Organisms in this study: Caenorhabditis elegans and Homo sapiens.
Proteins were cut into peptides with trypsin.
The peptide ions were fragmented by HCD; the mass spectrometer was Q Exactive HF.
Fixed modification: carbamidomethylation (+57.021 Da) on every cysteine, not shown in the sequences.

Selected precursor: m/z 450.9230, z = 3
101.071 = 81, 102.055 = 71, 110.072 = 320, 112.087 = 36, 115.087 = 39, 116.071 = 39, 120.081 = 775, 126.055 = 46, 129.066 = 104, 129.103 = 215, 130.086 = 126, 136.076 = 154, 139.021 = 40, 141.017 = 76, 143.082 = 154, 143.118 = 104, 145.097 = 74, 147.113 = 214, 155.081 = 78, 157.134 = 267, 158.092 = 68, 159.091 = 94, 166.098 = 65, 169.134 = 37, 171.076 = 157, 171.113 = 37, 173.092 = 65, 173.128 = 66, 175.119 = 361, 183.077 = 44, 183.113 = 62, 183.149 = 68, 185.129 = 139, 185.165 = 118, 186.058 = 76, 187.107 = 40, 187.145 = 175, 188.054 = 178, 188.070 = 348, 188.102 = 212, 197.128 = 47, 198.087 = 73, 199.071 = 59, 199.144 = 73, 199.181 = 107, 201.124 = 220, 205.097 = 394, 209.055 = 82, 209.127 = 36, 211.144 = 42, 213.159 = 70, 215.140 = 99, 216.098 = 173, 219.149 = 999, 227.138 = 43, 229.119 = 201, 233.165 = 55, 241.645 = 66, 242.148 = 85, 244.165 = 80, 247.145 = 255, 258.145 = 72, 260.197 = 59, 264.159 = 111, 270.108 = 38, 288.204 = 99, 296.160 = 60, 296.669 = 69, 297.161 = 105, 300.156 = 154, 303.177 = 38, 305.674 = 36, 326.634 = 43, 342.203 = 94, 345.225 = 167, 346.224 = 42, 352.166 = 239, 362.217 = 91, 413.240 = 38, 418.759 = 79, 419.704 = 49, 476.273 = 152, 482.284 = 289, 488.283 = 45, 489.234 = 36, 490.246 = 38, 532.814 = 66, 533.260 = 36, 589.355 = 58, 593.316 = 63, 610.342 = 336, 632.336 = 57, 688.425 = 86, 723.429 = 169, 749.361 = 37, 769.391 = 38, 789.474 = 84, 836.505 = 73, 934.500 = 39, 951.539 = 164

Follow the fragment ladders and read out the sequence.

The precursor sits at m/z 450.9230 with charge 3+, so the neutral mass is 1349.747 Da.

y series, read from the C-terminus, beginning at water plus a proton (19.018):
y1 175.119: +156.101 = R
y2 288.204: +113.085 = L/I
y3 345.225: +57.021 = G
y4 482.284: +137.059 = H
y5 610.342: +128.058 = Q
y6 723.429: +113.087 = L/I
y7 836.505: +113.076 = L/I
y8 951.539: +115.034 = D
From: last y ion; to: whole peptide (MH+); difference: 399.22 = a stretch that the mass alone does not identify

Together the steps give (399.22 Da)DLLQHGLR, with each open stretch written as its mass. Mass does not tell L from I, so L stands for either.

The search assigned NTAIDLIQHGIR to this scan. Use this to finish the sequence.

399.22 = NTAI (calculated 399.212)
Calculated mass 1349.742 Da; observed 1349.747 Da.

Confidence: 99%
Ions assigned:
175.119	y1
288.204	y2
345.225	y3
482.284	y4
241.645	y4++
610.342	y5
305.674	y5++
723.429	y6
362.217	y6++
836.505	y7
418.759	y7++
951.539	y8
476.273	y8++
532.814	y9++
216.098	b2
158.092	y1-NH3
593.316	y5-NH3
297.161	y5-NH3++
198.087	b2-H2O
199.071	b2-NH3
270.108	b3-NH3
188.102	a2
300.156	int. AID
342.203	int. IDL
413.240	int. AIDL
101.071	imm. Q
110.072	imm. H
112.087	imm. R-NH3